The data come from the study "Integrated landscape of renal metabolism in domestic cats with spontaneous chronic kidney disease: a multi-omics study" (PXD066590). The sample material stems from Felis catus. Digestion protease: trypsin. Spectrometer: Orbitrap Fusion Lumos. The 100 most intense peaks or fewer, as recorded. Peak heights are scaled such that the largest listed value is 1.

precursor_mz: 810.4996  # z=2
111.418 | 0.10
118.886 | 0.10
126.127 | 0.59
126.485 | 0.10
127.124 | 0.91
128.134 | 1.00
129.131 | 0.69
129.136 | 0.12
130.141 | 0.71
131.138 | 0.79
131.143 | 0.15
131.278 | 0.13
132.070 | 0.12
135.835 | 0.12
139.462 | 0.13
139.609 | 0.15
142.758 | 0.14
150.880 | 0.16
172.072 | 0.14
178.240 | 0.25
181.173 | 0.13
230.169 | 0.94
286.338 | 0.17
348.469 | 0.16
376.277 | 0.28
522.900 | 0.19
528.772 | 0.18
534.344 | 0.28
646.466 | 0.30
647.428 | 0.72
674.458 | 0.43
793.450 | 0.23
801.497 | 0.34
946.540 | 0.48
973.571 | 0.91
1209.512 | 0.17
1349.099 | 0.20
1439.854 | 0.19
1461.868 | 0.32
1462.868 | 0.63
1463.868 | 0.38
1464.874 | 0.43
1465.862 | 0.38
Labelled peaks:
  126.127 reporter ion
  127.124 reporter ion
  128.134 reporter ion
  129.131 reporter ion
  129.136 reporter ion
  130.141 reporter ion
  131.138 reporter ion
  131.143 reporter ion
  230.169 cleaved tag
  376.277 y1
  534.344 y3
  646.466 a2
  647.428 y4
  674.458 b2
  801.497 precursor-H2O²⁺
  946.540 y7
  973.571 b5
Call: [+229.1629]-SK[+229.1629]PSDLGTK[+229.1629] (0.95)
Modified residues: a TMT 6/10/11-plex tag on the N-terminus, a TMT 6/10/11-plex tag on K2 and a TMT 6/10/11-plex tag on K9
Elemental formula: C63[13C]12H129N14[15N]3O21
Theoretical neutral mass: 1618.9863 Da
Precursor error: -1.0 ppm
Intensity explained: 64%
Bond coverage: 4 of 8
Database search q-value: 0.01
From protein: Stress-induced-phosphoprotein 1 (STIP1, A0ABI8AM07)
Protein's organism: Felis catus
Measured neutral mass: 1618.985 Da
Residues the ladder does not order: S1-K2, P3-D5, G7-T8